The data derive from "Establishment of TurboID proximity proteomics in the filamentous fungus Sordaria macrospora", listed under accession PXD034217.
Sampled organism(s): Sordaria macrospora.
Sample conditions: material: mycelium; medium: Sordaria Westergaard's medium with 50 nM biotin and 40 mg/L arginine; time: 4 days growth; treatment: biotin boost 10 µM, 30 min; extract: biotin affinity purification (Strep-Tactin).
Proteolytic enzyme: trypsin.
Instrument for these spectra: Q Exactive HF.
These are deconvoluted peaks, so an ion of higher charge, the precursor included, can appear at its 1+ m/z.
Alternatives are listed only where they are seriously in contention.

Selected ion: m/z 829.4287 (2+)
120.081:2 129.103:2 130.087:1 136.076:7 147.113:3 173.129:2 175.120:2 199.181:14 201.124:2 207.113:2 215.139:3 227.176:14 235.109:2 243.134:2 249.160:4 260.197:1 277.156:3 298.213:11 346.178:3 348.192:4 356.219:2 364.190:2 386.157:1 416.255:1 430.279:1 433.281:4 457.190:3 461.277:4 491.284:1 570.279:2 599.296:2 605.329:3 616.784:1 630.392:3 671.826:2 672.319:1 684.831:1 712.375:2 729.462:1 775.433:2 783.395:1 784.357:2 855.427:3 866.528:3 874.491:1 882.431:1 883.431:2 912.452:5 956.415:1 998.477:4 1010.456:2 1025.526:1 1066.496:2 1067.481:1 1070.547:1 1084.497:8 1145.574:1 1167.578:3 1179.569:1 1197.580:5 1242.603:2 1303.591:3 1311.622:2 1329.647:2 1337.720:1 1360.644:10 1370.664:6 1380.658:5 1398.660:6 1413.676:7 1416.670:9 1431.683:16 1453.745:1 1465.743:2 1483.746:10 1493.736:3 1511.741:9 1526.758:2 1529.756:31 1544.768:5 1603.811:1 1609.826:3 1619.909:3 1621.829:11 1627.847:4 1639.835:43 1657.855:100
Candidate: LLAYLGDVAVNGSSIK, carrying a calcium ion in place of two protons (+37.947 Da) at an undetermined site
Confidence: 0.90
From protein: Pyruvate carboxylase (SMACR_05967, A0A8S8ZUM7)
Peak labels: 129.10 y(1)-H2O+, 130.09 y(1)-NH3+, 136.08 Imm-Y, 147.11 y(1)+, 199.18 a(2)+, 227.18 b(2)+, 260.20 y(2)+, 298.21 b(3)+, 348.19 int. LAY, 416.26 y(4)-H2O+, 433.28 a(4)+, 461.28 b(4)+, 491.28 y(5)+, 599.30 y(12)++, 605.33 y(6)+, 671.83 y(13)-H2O++, 672.32 y(13)-NH3++, 775.43 y(8)+, 784.36 b(7)+, 855.43 a(8)+, 883.43 b(8)+, 1010.46 y(10)-NH3+, 1066.50 y(11)-H2O+, 1084.50 y(11)+, 1167.58 b(11)+, 1179.57 y(12)-H2O+, 1197.58 y(12)+, 1311.62 b(13)+, 1360.64 y(13)+, 1370.66 a(14)+, 1380.66 b(14)-H2O+, 1398.66 b(14)+, 1413.68 y(14)-H2O+, 1431.68 y(14)+, 1483.75 a(15)+, 1493.74 b(15)-H2O+, 1511.74 b(15)+, 1526.76 y(15)-H2O+, 1544.77 y(15)+, 1657.86 prec+